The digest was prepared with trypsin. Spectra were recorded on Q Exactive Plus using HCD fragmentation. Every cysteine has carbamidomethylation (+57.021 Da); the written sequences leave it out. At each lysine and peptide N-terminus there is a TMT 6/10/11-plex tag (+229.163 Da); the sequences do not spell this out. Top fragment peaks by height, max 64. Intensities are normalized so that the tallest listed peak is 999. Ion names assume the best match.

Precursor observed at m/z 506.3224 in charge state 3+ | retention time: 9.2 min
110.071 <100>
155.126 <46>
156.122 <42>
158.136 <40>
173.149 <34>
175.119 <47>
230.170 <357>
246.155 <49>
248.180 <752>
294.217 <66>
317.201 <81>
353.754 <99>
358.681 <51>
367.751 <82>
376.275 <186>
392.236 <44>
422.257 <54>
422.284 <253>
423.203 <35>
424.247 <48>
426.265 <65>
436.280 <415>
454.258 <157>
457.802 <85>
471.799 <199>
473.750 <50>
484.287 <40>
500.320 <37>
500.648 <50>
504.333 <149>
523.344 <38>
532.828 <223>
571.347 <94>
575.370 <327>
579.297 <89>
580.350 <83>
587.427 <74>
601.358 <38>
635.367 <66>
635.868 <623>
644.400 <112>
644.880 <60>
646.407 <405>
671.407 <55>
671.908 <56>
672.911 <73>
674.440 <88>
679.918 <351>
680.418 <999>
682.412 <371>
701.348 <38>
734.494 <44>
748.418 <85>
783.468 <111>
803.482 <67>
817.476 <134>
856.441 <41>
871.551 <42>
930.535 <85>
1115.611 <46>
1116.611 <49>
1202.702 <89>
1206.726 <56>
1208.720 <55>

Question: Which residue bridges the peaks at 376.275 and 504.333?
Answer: Gap 128.058: glutamine (Q), residue mass 128.059.

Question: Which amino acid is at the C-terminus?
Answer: Lysine [K].

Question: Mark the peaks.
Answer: immonium H at 110.071, intact tag at 230.170, b1 2+ at 294.217, b2 2+ at 367.751, y1 at 376.275, y5 2+ at 392.236, b3 2+ at 436.280, b4 2+ at 471.799, precursor-H2O 3+ at 500.320, precursor-NH3 3+ at 500.648, y2 at 504.333, b6 2+ at 571.347, y3 at 575.370, b1 at 587.427, y4 at 646.407, b2 at 734.494, y5 at 783.468, b3 at 871.551, y6 at 930.535

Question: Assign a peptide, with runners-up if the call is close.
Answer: KFHAAQK, 0.99

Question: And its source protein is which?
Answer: Histidine biosynthesis trifunctional protein (CTHT_0060690, G0SF38, Chaetomium thermophilum), residues 525 to 531.

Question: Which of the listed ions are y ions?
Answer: y1, y2, y3, y4, y5 and y6.